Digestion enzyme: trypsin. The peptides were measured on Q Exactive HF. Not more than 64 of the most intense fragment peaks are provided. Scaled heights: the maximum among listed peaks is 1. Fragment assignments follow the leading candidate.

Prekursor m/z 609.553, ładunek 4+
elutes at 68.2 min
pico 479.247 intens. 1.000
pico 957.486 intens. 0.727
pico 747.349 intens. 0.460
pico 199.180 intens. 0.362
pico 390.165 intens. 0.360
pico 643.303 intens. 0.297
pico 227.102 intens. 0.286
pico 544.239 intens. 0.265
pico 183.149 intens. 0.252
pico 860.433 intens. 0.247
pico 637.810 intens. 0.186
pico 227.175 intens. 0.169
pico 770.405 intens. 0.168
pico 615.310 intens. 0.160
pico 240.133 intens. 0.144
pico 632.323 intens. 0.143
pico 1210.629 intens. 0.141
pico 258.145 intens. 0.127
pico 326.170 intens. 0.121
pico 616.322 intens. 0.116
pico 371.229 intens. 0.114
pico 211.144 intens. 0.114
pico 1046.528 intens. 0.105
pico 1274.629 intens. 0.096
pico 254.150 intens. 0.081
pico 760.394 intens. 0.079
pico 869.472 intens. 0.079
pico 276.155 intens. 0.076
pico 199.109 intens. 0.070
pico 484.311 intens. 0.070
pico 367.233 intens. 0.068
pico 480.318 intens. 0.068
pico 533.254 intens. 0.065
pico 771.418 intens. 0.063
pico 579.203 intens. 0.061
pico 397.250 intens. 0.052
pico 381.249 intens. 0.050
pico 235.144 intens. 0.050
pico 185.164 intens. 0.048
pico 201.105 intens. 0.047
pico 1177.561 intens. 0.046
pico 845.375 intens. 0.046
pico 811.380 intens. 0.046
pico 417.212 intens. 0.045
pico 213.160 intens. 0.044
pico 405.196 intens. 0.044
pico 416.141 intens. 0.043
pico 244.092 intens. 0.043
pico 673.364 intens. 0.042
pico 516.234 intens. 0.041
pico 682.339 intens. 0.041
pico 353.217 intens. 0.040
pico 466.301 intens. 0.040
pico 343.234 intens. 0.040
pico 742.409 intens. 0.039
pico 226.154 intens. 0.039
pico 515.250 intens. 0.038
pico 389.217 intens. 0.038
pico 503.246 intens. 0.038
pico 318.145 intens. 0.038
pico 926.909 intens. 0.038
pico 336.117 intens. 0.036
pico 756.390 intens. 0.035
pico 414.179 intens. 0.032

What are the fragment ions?
397.250  y3 +HLK
673.364  y5 +FE
760.394  y6 +S
1046.528  y9 +GQT
1177.561  y10 +M
1274.629  y11 +P
637.810  y11²⁺
845.375  y15²⁺
926.909  y16²⁺ +Y
258.145  b3 +ASV
371.229  b4 +L
484.311  b5 +I
515.250  y9-NH3²⁺
240.133  b3-H2O
353.217  b4-H2O
466.301  b5-H2O
343.234  a4

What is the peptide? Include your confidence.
{"ASVLIVYGDQDPMGQTSFEHLK": 0.99}
Probably co-isolated: LLPEYPGVPLDVQEEK/3 at m/z 609.32, with b2 227.175, y2 276.155, y3 405.196, y4 533.254, y5 632.323, y6 747.349, b7 770.405, y7 860.433, b8 869.472, y8 957.486, y11 1210.629